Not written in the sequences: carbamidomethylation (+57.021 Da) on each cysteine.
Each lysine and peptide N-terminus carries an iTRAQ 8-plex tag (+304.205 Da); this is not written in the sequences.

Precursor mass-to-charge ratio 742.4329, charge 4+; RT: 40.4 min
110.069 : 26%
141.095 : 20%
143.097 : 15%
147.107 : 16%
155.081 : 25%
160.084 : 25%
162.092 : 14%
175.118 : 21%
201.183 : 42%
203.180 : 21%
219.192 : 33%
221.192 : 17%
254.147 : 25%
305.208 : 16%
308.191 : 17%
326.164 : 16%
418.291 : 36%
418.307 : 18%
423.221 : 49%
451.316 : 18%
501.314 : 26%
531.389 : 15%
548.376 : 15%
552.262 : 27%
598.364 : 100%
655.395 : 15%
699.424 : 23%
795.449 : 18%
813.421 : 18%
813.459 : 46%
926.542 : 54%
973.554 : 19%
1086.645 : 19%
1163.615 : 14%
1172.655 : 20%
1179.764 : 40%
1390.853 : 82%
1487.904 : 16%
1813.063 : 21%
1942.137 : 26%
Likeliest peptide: LLSKEPNPPIDEVINTPGVVAR
Conf.: near certain
Molecular formula: C119[13C]14H224N34[15N]2O39
Monoisotopic mass: 2965.7062 Da
Precursor mass error: -1.2 ppm
Bonds covered: 13 of 21
Source protein: Importin subunit alpha-5 (Kpna1, Q60960)
Measured neutral mass: 2965.702 Da
Residues the ladder does not order: S3-E5, P6-N7, P9-D11, G18-A21
Peaks accounted for: PG internal 155.08 | y1 175.12 | b1 418.29 | PPID internal 423.22 | y5 501.31 | b2 531.39 | PPIDE internal 552.26 | y6 598.36 | y7 699.42 | y8-H2O 795.45 | y8 813.46 | y9 926.54 | b5 1179.76 | b7 1390.85 | b8 1487.90 | b11 1813.06 | b12 1942.14

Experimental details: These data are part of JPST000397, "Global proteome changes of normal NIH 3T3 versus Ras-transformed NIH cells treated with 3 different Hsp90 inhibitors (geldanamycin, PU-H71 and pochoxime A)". Material from Mus musculus was analysed. Protease for the digest: trypsin. Tandem mass spectra were obtained on TripleTOF 5600.